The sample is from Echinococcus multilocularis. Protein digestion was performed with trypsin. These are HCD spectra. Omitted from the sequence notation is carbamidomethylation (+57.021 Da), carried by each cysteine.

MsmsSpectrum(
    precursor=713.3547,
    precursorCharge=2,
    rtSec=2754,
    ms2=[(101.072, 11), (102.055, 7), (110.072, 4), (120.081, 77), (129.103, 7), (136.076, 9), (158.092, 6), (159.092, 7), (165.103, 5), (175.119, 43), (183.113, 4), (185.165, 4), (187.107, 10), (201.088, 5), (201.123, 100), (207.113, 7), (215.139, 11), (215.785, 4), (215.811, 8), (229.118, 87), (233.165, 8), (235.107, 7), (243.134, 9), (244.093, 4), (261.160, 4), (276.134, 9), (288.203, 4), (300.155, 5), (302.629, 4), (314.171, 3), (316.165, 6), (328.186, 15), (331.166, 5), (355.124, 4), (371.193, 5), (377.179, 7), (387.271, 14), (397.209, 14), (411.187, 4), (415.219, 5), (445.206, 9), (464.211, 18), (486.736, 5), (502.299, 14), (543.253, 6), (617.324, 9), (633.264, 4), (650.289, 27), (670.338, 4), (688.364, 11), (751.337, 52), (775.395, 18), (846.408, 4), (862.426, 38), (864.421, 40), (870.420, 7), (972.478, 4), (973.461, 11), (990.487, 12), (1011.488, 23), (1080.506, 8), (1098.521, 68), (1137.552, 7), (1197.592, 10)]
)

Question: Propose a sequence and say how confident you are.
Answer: DLVSFLTWSSDR
Match confidence: secure

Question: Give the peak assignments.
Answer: Imm-F (120.081); y1-NH3 (158.092); Imm-W (159.092); y1 (175.119); internal VS (187.107); a2 (201.123); internal SF-CO (207.113); internal LT (215.139); b2 (229.118); internal FL-CO (233.165); internal SF (235.107); internal FL (261.160); b3 (328.186); y3 (377.179); b4-H2O (397.209); b4 (415.219); y4 (464.211); y5-NH3 (633.264); y5 (650.289); y6 (751.337); y7-H2O (846.408); y7 (864.421); y8 (1011.488); y9-H2O (1080.506); y9 (1098.521); y10 (1197.592)

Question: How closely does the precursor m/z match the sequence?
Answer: The error is +0.9 ppm, given a calculated m/z of 713.3541.

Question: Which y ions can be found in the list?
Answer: y1, y3, y4, y5, y6, y7, y8, y9 and y10.